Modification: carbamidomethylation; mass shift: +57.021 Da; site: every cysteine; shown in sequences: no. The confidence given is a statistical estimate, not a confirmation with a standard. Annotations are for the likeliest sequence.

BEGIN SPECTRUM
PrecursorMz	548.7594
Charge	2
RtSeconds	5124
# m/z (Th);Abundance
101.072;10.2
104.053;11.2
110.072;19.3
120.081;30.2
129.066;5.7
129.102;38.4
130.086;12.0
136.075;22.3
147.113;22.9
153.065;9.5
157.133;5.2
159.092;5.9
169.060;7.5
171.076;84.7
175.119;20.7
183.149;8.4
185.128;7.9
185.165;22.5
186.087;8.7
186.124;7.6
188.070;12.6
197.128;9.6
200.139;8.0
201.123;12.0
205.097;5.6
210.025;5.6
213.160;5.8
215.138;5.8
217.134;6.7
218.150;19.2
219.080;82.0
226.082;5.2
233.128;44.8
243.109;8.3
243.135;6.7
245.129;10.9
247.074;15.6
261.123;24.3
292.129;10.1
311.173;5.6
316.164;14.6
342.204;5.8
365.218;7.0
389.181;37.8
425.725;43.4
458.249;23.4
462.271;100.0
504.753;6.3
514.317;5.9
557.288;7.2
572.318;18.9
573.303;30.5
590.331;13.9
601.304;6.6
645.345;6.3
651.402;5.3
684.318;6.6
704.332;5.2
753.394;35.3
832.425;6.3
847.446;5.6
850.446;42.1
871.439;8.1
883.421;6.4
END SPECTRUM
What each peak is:
Q immonium 101.072
M immonium 104.053
F immonium 120.081
y1-H2O 129.102
y1-NH3 130.086
Y immonium 136.075
y1 147.113
y2-H2O 200.139
y2-NH3 201.123
internal-PF-CO 217.134
y2 218.150
a2 219.080
internal-PY-CO 233.128
internal-PF 245.129
b2 247.074
internal-PY 261.123
internal-YQ 292.129
internal-PFA 316.164
y3 365.218
internal-PYQ 389.181
y7++ 425.725
y4 462.271
y5-NH3 573.303
y5 590.331
y6 753.394
y7 850.446
Top hit: DMPYQPFAK (confident, 99%)
Modifications: none | Error: -1.5 ppm | Share of listed intensity explained: 63% | Residues whose order the peaks leave open: D1-M2

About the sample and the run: The sample was obtained from Dreissena rostriformis bugensis. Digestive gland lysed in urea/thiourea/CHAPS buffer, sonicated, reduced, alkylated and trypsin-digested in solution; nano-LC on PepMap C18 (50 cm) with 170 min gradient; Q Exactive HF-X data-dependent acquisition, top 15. The sample: material: digestive gland. The proteins were cleaved with trypsin. Instrument for these spectra: Q Exactive HF-X.